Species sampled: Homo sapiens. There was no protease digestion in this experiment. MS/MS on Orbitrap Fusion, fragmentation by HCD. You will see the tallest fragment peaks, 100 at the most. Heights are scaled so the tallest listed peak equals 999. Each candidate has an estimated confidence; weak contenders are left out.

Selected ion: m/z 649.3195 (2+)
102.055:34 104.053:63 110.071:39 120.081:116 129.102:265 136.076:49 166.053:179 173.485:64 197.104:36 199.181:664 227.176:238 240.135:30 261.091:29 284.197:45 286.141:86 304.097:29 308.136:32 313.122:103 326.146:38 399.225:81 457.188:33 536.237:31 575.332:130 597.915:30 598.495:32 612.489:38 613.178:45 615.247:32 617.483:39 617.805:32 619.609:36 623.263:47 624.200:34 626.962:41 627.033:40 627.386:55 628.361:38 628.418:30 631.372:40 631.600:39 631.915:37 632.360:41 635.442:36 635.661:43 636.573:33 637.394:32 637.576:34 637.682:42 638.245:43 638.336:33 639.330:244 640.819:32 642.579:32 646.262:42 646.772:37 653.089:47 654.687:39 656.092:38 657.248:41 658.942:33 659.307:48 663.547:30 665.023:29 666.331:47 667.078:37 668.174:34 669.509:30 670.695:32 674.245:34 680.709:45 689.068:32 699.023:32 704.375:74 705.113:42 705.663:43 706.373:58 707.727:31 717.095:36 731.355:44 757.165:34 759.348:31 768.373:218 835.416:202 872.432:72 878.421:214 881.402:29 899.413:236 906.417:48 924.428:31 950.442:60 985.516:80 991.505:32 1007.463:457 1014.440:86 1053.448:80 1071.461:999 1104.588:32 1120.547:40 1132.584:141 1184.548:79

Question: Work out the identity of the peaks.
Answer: 1071.461 y_9, 199.181 a_2, 1007.463 y_9-CH4SO, 639.330 y_5, 227.176 b_2, 899.413 y_7, 768.373 y_6, 835.416 y_7-CH4SO, 166.053 y_1, 1132.584 b_10, 575.332 y_5-CH4SO, 120.081 immonium F, 313.122 y_2, 286.141 int(LGD), 1014.440 y_8, 399.225 b_4, 1053.448 y_9-H2O, 985.516 b_9, 1184.548 y_10, 704.375 y_6-CH4SO, 872.432 b_8, 104.053 immonium M, 950.442 y_8-CH4SO, 659.307 b_6, 284.197 b_3, 1120.547 y_10-CH4SO, 102.055 immonium E, 1104.588 a_10, 536.237 y_9 2+, 304.097 int(GDM), 261.091 int(ME), 881.402 y_7-H2O

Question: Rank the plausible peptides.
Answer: LLGDMEGRLFM(ox)
Match confidence: 0.99

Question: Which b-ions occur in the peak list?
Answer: b2, b3, b4, b6, b8, b9 and b10.

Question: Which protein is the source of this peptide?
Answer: DNA damage-binding protein 1 (DDB1, Q16531), residues 272 to 282.

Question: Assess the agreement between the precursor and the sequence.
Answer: The theoretical value, m/z 649.3176, yields a relative error of +2.9 ppm.